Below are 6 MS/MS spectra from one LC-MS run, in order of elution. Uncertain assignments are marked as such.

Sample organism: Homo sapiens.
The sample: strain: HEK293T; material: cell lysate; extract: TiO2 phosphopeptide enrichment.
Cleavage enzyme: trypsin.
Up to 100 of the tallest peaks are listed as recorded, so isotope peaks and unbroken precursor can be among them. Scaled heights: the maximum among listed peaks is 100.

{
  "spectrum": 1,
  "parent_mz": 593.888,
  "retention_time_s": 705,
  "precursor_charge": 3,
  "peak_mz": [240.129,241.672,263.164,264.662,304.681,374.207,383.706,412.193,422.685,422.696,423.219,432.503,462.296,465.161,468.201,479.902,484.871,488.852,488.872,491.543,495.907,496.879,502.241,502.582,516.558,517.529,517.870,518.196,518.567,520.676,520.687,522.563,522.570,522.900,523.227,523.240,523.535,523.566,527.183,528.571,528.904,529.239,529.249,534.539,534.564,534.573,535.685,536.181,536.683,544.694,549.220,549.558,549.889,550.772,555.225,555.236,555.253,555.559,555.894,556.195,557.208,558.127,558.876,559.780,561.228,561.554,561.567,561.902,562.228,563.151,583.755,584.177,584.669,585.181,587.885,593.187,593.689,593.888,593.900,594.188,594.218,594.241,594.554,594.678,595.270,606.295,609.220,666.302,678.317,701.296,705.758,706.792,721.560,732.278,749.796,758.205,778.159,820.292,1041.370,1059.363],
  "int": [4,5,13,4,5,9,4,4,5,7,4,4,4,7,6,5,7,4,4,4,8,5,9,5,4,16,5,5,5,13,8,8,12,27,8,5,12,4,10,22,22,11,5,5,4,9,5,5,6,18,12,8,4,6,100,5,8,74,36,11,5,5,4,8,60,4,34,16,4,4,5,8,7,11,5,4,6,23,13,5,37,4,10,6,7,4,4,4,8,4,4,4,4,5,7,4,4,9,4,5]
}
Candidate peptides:
#1 LS[Phospho]GEHSESS[Phospho]T[Phospho]PRPR, probability 40%
#2 LSGEHS[Phospho]ESS[Phospho]T[Phospho]PRPR, probability 15%
#3 LS[Phospho]GEHSES[Phospho]ST[Phospho]PRPR, probability 10%
#4 something else, probability 35%
Matched peaks for the first candidate: 263.164 y4^2, 304.681 y5-H3PO4^2, 556.195 y13^3, 561.228 parent-H3PO4^3, 561.567 parent-H3PO4^3 iso1, 561.902 parent-H3PO4^3 iso2, 587.885 parent-H2O^3, 593.888 parent^3, 594.218 parent^3 iso1, 594.554 parent^3 iso2, 701.296 y12-H3PO4^2, 705.758 b12-H3PO4^2, 820.292 b7

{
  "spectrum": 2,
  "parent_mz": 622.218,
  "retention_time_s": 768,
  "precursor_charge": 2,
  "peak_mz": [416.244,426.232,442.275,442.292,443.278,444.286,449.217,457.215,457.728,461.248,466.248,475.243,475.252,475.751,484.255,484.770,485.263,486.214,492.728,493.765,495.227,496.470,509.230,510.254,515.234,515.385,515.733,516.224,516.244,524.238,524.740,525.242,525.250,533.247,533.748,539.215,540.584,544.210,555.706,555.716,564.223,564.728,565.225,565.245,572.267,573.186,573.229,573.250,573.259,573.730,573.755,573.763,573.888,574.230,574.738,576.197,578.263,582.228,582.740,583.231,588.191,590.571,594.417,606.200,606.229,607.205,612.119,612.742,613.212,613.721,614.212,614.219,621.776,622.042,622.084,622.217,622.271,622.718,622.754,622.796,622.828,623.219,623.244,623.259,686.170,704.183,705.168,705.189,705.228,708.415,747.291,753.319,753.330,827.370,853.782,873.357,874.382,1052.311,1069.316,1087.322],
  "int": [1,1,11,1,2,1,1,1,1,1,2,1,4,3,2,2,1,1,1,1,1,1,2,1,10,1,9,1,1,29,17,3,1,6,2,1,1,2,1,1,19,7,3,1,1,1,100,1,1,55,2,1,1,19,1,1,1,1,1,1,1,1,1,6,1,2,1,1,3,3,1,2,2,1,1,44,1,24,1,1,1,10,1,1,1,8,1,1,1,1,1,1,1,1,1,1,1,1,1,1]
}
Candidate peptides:
#1 S[Phospho]RS[Phospho]GSS[Phospho]PGLR, probability 15%
#2 S[Phospho]RSGS[Phospho]S[Phospho]PGLR, probability 15%
#3 something else, probability 70%
Matched peaks for the first candidate: 442.275 y4, 443.278 y4 iso1, 573.229 parent-H3PO4^2, 573.730 parent-H3PO4^2 iso1, 613.212 parent-H2O^2, 622.217 parent^2, 622.718 parent^2 iso1, 704.183 b6-H3PO4, 705.189 b6-H3PO4 iso1, 753.330 y7, 1069.316 b9

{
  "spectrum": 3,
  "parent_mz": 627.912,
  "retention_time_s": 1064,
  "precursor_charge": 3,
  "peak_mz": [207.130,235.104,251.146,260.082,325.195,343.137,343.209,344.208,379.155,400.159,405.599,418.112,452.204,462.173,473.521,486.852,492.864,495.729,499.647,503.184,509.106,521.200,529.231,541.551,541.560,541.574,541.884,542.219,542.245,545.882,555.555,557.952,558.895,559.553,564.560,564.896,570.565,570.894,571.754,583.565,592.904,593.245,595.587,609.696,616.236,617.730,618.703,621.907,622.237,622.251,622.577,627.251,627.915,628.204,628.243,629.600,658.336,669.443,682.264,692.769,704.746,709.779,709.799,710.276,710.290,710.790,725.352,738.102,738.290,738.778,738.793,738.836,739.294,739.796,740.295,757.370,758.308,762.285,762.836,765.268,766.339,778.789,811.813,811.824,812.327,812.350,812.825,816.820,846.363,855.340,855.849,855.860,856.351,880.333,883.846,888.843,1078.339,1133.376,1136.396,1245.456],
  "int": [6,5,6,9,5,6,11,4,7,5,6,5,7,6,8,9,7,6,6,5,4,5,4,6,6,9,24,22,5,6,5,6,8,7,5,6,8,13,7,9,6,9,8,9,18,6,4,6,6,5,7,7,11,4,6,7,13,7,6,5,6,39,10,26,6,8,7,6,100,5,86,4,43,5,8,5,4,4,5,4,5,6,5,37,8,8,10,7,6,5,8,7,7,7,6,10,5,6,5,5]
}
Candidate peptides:
#1 N[Deamidated]GSFGGQY[Phospho]SEC[Carbamidomethyl]RDPAR, probability 90%
Monoisotopic mass: 1880.7149 Da
Explained intensity: 47%
Matched peaks: 343.209 y3, 452.204 y7^2, 495.729 y8^2, 503.184 b6-H2O, 521.200 b6, 541.551 y13^3, 570.565 y14^3, 570.894 y14^3 iso1, 621.907 parent-H2O^3, 622.237 parent-H2O^3 iso1, 622.577 parent-H2O^3 iso2, 627.915 parent^3, 709.779 y11^2, 710.276 y11^2 iso1, 738.290 y12^2, 738.793 y12^2 iso1, 739.294 y12^2 iso2, 739.796 y12^2 iso3, 811.824 y13^2, 812.327 y13^2 iso1, 812.825 y13^2 iso2, 855.340 y14^2, 855.849 y14^2 iso1, 856.351 y14^2 iso2, 883.846 y15^2

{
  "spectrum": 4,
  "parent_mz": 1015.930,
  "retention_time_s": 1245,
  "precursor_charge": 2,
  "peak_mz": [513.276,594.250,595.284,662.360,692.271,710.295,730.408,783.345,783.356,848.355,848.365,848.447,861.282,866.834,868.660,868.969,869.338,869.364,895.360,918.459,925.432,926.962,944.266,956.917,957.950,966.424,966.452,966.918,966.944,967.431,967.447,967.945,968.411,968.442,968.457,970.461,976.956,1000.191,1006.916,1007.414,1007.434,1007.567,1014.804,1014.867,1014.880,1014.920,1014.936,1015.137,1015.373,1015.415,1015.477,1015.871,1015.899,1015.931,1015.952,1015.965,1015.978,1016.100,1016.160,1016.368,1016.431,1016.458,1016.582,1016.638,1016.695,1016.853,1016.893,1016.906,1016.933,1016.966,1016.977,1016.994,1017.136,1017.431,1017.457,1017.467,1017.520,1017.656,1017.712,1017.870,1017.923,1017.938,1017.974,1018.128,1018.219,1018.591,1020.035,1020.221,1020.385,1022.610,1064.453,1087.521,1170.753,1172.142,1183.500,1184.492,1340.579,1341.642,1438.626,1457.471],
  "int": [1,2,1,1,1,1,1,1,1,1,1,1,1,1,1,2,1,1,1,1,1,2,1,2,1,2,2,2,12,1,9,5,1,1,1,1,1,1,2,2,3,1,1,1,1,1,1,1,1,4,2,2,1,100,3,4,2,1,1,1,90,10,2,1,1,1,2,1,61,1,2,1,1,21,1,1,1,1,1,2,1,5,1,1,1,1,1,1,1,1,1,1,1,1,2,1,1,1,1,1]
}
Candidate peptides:
#1 AGLGS[Phospho]PERPPKT[Phospho]S[Phospho]PGSPR, probability 35%
#2 AGLGS[Phospho]PERPPKTS[Phospho]PGS[Phospho]PR, probability 25%
#3 something else, probability 40%
Matched peaks for the first candidate: 513.276 y5, 692.271 b7, 783.345 y13^2, 848.365 b8, 861.282 y7, 866.834 y14^2, 895.360 y15^2, 966.944 parent-H3PO4^2, 967.447 parent-H3PO4^2 iso1, 967.945 parent-H3PO4^2 iso2, 968.442 parent-H3PO4^2 iso3, 1006.916 parent-H2O^2, 1007.414 parent-H2O^2 iso1, 1007.434 parent-NH3^2, 1015.931 parent^2, 1183.500 y10

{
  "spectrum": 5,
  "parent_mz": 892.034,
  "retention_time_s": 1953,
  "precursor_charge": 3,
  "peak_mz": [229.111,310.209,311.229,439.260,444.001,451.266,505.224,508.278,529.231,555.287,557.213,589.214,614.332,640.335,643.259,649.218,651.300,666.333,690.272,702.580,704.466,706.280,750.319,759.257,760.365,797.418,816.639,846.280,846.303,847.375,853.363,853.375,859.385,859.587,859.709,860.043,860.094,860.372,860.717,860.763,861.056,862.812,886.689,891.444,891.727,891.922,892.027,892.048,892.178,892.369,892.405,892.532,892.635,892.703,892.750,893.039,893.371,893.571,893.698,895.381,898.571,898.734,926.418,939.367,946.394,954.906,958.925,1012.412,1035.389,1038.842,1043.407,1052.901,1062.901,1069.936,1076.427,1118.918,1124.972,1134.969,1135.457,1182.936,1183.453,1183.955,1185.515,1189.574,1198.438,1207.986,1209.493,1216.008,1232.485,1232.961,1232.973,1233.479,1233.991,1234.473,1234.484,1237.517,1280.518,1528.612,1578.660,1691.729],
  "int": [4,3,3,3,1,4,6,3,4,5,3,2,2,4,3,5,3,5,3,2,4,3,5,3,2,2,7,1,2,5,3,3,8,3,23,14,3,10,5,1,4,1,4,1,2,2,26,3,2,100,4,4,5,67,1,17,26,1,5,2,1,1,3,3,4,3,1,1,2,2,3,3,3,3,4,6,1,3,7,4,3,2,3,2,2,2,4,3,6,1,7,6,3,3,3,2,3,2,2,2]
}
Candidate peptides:
#1 PLVEDNEEESC[Carbamidomethyl]YILHSSS[Phospho]NEDK, probability 50%
#2 PLVEDNEEESC[Carbamidomethyl]YILHSS[Phospho]SNEDK, probability 35%
#3 PLVEDNEEESC[Carbamidomethyl]YILHS[Phospho]SSNEDK, probability 15%
Matched peaks for the first candidate: 310.209 b3, 439.260 b4, 451.266 int ILHS, 505.224 y4, 651.300 b6-NH3, 759.257 y6, 846.280 y7, 859.385 parent-H3PO4^3, 892.027 parent^3, 926.418 b8, 939.367 y15^2, 954.906 y16-H3PO4^2, 1076.427 b18-H2O^2, 1182.936 y19^2, 1209.493 y10, 1232.485 y20^2, 1280.518 y21-NH3^2, 1578.660 b13, 1691.729 b14

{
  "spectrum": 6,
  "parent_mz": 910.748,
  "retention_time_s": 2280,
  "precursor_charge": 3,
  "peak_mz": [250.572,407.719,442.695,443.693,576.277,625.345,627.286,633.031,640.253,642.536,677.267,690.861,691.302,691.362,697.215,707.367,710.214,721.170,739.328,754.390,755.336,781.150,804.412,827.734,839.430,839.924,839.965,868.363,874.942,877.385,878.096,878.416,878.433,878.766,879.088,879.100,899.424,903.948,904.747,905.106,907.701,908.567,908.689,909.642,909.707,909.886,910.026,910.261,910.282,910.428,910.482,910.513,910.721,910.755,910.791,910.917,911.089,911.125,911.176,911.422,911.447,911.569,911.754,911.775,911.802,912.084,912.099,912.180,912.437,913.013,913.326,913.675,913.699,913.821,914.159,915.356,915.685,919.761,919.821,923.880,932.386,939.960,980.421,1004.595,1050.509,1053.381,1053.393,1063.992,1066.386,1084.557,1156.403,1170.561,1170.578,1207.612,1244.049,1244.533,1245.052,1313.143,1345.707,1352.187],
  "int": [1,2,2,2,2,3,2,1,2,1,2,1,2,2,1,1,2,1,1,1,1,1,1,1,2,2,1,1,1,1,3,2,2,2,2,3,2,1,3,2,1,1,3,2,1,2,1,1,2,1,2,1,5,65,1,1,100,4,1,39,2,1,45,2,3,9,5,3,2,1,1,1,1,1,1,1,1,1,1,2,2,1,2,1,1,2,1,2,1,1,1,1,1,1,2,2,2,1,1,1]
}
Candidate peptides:
#1 T[Phospho]RQDGSQEAPEAPLSSELEPFHPK, probability 70%
#2 TRQDGS[Phospho]QEAPEAPLSSELEPFHPK, probability 20%
Matched peaks for the first candidate: 442.695 b8-H3PO4^2, 625.345 y5, 627.286 b6-H3PO4, 640.253 b11^2, 690.861 y12^2, 691.362 y12^2 iso1, 754.390 y6, 755.336 b7-H3PO4, 839.430 y15^2, 839.924 y15^2 iso1, 874.942 y16^2, 878.096 parent-H3PO4^3, 878.433 parent-H3PO4^3 iso1, 878.766 parent-H3PO4^3 iso2, 879.100 parent-H3PO4^3 iso3, 904.747 parent-H2O^3, 910.755 parent^3, 911.089 parent^3 iso1, 911.422 parent^3 iso2, 911.754 parent^3 iso3, 923.880 b17-NH3^2, 932.386 b17^2, 939.960 b18-H3PO4^2, 980.421 b18-NH3^2, 1053.393 b9, 1170.578 y10, 1244.049 b22^2